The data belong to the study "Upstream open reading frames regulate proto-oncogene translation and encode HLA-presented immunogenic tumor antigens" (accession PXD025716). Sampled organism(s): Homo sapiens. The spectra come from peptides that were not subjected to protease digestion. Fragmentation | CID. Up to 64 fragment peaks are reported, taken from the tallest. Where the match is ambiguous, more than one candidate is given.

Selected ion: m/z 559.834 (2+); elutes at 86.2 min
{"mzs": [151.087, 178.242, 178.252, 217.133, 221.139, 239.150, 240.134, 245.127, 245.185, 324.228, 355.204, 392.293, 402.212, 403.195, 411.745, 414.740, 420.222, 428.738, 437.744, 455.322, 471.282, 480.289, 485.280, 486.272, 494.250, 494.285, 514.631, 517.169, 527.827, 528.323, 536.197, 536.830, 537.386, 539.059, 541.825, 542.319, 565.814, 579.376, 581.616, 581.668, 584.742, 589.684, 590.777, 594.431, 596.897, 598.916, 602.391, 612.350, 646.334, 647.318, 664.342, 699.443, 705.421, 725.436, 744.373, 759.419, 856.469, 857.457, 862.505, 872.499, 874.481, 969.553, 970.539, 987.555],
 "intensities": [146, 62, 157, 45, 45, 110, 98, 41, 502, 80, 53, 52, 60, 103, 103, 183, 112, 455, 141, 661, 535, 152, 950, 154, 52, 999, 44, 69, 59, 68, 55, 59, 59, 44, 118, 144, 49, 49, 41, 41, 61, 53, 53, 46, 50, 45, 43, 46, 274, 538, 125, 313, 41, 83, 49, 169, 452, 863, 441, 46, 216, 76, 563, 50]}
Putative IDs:
  QKYPFPILI	near certain, 99%
Mods: none
Monoisotopic mass: 1117.6536 Da
Intensity explained: 72%
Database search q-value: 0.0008
Protein match: Integrator complex subunit 7 (INTS7, Q9NVH2)
Order not shown by the fragments: Q1-K2, P6-I7
Interpreted peaks:
217.133 int PF-CO
239.150 b2-H2O
240.134 b2-NH3
245.127 int PF
245.185 y2
324.228 int PIL
402.212 b3-H2O
403.195 b3-NH3
420.222 b3
428.738 b7-H2O^2+
437.744 b7^2+
455.322 y4
485.280 b8-H2O^2+
494.285 b8^2+
602.391 y5
646.334 b5-H2O
647.318 b5-NH3
664.342 b5
699.443 y6
744.373 b6-NH3
856.469 b7-H2O
857.457 b7-NH3
862.505 y7
874.481 b7
969.553 b8-H2O
970.539 b8-NH3
987.555 b8